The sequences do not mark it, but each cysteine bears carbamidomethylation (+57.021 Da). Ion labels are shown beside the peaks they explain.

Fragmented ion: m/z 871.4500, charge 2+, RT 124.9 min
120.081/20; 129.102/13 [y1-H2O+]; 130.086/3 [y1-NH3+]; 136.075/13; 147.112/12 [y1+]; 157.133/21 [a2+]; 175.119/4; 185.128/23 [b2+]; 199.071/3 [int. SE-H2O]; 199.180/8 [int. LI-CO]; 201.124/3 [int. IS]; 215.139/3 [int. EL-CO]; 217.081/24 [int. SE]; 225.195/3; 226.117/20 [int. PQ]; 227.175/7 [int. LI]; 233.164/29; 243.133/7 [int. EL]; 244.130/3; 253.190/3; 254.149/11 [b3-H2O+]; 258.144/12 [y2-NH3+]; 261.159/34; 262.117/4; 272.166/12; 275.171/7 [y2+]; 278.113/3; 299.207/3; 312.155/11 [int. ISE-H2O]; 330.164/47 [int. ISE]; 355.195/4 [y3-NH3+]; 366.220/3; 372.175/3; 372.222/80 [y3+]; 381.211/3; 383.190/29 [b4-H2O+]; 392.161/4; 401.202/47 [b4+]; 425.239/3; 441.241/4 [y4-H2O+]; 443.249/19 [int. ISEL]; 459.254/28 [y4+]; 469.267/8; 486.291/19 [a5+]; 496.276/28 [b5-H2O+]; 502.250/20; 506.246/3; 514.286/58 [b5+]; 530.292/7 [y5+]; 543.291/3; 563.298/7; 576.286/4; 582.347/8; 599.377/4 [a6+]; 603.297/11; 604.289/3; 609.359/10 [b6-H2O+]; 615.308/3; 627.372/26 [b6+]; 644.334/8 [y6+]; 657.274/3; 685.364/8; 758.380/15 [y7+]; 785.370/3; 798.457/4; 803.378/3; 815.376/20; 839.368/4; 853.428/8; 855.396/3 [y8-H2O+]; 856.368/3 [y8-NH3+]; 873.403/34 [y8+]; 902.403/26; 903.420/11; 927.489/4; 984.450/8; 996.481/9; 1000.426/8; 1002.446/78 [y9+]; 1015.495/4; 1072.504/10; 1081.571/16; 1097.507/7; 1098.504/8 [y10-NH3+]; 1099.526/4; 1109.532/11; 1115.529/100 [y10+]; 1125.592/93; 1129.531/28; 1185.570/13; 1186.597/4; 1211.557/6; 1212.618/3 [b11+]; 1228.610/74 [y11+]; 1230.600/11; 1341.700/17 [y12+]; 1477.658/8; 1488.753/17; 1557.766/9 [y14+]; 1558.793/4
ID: AISELIIEDNNASPQK
Match probability: 0.99
PTMs: none
Precursor mass error: -2.3 ppm
Matched intensity: 63%
Bond coverage: 13 of 15
Residues the ladder does not order: A1-I2, S3-E4

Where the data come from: Origin (species): Homo sapiens. Conditions of this sample: strain: K562; treatment: none (nuclear proteome); extract: nuclear extract, FASP digest; method: label-free, SAX fractionation; fraction: SAX pH 8. For these spectra the fragmentation method was HCD.